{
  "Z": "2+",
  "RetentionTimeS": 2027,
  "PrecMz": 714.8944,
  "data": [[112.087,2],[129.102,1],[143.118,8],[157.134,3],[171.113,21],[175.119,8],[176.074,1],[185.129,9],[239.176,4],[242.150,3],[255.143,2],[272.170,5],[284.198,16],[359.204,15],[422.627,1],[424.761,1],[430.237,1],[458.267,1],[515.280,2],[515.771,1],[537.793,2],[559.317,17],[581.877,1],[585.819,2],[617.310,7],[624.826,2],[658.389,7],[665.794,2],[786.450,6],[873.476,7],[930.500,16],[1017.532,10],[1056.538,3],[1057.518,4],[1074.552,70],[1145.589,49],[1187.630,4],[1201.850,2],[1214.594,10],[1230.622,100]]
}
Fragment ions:
y1 +R	175.119
y2 +P	272.170
y3 +S	359.204
y4 +V	458.267
y5 +T	559.317
y6 +V	658.389
y7 +Q	786.450
y8 +S	873.476
y9 +G	930.500
y10 +S	1017.532
y11 +G	1074.552
y12 +A	1145.589
b2 +VA	171.113
b3 +I	284.198
y2-NH3	255.143
y11-H2O	1056.538
y11-NH3	1057.518
a2	143.118
internal-AI-CO	157.134
internal-AI	185.129
internal-IAG	242.150
R-NH3 immonium	112.087
Candidate: VAIAGSGSQVTVSPR (0.99)
Modified residues: none
Precursor error: +0.7 ppm
Share of listed intensity explained: 66%
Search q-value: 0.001
Observed mass: 1427.774 Da
Residues the ladder does not order: V1-A2

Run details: Digested with trypsin.